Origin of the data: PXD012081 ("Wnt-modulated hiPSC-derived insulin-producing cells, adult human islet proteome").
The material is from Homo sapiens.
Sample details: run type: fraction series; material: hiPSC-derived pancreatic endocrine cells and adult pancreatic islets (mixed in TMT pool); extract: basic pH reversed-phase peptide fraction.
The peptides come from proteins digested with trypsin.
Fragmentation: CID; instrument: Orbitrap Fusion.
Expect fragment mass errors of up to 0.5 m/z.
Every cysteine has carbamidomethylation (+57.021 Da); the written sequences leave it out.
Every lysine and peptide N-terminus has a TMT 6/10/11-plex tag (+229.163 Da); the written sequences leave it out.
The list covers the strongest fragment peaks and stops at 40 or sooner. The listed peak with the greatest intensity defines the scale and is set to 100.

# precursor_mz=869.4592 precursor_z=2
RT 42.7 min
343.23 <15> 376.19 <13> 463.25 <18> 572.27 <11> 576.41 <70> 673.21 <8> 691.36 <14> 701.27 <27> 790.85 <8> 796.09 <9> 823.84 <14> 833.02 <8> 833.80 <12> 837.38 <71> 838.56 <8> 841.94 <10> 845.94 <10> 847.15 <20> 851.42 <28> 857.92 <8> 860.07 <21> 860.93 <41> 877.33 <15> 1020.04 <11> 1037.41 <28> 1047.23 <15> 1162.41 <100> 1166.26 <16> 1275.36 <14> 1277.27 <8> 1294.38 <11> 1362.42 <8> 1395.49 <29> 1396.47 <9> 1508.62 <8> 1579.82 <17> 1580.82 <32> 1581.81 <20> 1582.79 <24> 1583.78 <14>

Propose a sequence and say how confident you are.
1. LTQECGEDLSK | near certain

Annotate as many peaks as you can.
1162.41 (b8); 576.41 (y3); 1395.49 (y10); 1037.41 (y7); 701.27 (b4); 463.25 (y2); 1166.26 (y8); 343.23 (b1); 1047.23 (b7); 877.33 (y6); 691.36 (y4); 1275.36 (b9); 376.19 (y1); 1294.38 (y9); 572.27 (b3); 1396.47 (y10 iso1); 1277.27 (y9-17); 1362.42 (b10)

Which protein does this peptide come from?
DNA-directed RNA polymerase III subunit RPC5 (POLR3E, Q9NVU0), residues 672 to 682.